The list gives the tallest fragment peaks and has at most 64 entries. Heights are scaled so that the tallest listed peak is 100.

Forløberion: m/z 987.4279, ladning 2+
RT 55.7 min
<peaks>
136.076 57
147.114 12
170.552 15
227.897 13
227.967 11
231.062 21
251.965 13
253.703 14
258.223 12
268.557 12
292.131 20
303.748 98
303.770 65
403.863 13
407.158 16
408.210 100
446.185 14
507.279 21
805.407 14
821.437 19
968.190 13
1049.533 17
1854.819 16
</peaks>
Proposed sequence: DDAGDYQC[+57.0215]EVSNLVSSSK (confidence 90%)
Mods: carbamidomethylation on C8
Molecular formula: C79H124N22O35S
Calculated mass: 1972.8320 Da
Cleavages seen: 5 of 17
Observed mass: 1972.841 Da
Stretches of unproven order: A3-V10, S11-L13
Peak identities:
136.076 Imm-Y
147.114 y1
231.062 b2
292.131 int. YQ
407.158 int. DYQ
408.210 y4
507.279 y5
821.437 y8

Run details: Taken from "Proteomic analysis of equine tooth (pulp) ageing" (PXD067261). Taxonomy: Equus caballus. The sample: material: dental pulp of cheek tooth; extract: guanidine hydrochloride extract. The proteins had been digested by trypsin. Run on Q Exactive HF.